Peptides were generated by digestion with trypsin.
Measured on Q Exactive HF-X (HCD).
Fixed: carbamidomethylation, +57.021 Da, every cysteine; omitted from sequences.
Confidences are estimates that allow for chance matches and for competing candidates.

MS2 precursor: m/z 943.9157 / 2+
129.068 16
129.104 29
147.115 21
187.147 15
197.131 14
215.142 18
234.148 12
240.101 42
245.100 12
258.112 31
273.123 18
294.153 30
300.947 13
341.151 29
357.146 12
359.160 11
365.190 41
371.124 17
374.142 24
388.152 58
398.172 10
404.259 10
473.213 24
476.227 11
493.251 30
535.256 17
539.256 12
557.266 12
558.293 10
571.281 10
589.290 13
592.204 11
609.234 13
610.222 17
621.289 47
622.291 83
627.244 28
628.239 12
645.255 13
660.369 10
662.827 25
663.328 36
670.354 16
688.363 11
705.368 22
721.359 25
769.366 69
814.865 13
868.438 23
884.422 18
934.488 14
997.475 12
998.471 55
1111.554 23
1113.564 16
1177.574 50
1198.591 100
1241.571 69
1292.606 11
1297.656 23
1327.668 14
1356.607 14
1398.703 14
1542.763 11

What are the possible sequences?
EETGNDPM[Oxidation]EVFEQAM[Oxidation]K 0.90

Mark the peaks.
y1 147.115, y2 294.153, y3 365.190, y4 493.251, y5 622.291, y6 769.366, y7 868.438, y8 997.475, y10 1241.571, y10(2+) 621.289, y11 1356.607, y14(2+) 814.865, y1-H2O 129.104, y4-NH3 476.227, y5-CH4SO 558.293, y6-CH4SO 705.368, y10-CH4SO 1177.574, y11-CH4SO 1292.606, internal TGN 273.123, internal PM[Oxidation]E 374.142, internal TGND 388.152, internal PM[Oxidation]EV 473.213
Apparently also in the isolation window: ITEGSTVSINYVSGSSER, charge 2, m/z 943.47; its peaks: b2 215.142, y5 535.256, b6 589.290, b7 688.363, y7 721.359, y8 884.422, y9 998.471, y10 1111.554, y11 1198.591, y12 1297.656, y13 1398.703, y15 1542.763